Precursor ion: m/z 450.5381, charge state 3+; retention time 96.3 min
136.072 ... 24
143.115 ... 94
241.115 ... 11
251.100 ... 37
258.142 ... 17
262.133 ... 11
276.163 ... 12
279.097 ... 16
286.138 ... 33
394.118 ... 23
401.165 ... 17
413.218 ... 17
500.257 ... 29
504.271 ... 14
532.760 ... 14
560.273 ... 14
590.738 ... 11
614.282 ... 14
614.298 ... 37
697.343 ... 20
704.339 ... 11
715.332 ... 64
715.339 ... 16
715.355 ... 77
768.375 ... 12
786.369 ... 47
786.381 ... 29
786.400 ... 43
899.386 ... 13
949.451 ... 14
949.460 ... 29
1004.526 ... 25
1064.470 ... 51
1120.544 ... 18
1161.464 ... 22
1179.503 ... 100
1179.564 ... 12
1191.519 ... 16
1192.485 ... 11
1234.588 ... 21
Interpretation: [Carbamidomethyl]-LDDYATNSHTR
Probability: 60%
Could also be: LD[Carbamidomethyl]DYATNSHTR (25%)
Same sequence; the site is what is uncertain.
Source protein: Cytotoxin associated protein A (cagA, Q14U69); Organism: Helicobacter pylori; Observed mass: 1348.592 Da
Fragment assignments for the first candidate:
276.163: y2
413.218: y3
500.257: y4
614.298: y5
715.355: y6
786.381: y7
949.451: y8
1064.470: y9
1179.503: y10
286.138: b2
401.165: b3
697.343: y6-18
768.375: y7-18
143.115: a1
258.142: a2
251.100: int DY-28
279.097: int DY

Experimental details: Conditions of this sample: organism: Helicobacter pylori. Protein cleavage by trypsin.